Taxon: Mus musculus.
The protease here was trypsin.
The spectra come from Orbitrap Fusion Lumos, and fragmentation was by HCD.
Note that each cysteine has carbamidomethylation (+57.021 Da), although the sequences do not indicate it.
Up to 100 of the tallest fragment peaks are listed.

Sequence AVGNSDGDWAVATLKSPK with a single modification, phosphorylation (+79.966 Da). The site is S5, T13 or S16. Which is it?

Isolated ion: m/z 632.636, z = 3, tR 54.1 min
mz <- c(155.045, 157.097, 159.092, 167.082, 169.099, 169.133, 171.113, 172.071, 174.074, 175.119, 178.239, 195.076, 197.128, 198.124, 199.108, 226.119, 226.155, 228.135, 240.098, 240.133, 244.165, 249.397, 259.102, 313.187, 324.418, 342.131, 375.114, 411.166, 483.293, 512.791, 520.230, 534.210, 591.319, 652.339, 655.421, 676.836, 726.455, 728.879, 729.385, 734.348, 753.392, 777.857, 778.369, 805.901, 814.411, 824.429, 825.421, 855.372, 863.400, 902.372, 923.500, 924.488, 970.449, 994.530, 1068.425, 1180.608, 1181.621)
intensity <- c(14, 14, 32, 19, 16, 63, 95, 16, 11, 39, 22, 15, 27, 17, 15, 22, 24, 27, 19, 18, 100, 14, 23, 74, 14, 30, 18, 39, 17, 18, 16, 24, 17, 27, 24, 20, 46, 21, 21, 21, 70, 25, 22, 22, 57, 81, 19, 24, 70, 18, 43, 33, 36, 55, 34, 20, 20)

S16 carries the modification: AVGNSDGDWAVATLKS[+79.9663]PK. For y3 at 411.166 and y5 at 652.339, S16 gives a match and placement on T13 gives none. A fit to y6 at 753.392, y7 at 824.429 and y9 at 994.530 is obtained with S16 and not with S5.

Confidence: 0.99
Fragment ions: 244.165 y2 | 171.113 b2 | 824.429 y7 | 313.187 y3-H3PO4 | 863.400 y16++ | 753.392 y6 | 814.411 y16-H3PO4++ | 994.530 y9 | 726.455 y7-H3PO4 | 923.500 y8 | 411.166 y3 | 159.092 imm W | 652.339 y5 | 228.135 b3 | 777.857 y14++ | 655.421 y6-H3PO4 | 226.155 y2-H2O | 259.102 int(GNS) | 729.385 y14-H3PO4++ 13C | 734.348 y13++ | 728.879 y14-H3PO4++ | 1181.621 y10 13C | 1180.608 y10 | 676.836 y12++ | 902.372 b9 | 375.114 int(SDGD) | 172.071 int(GN) | 157.097 y3-H3PO4++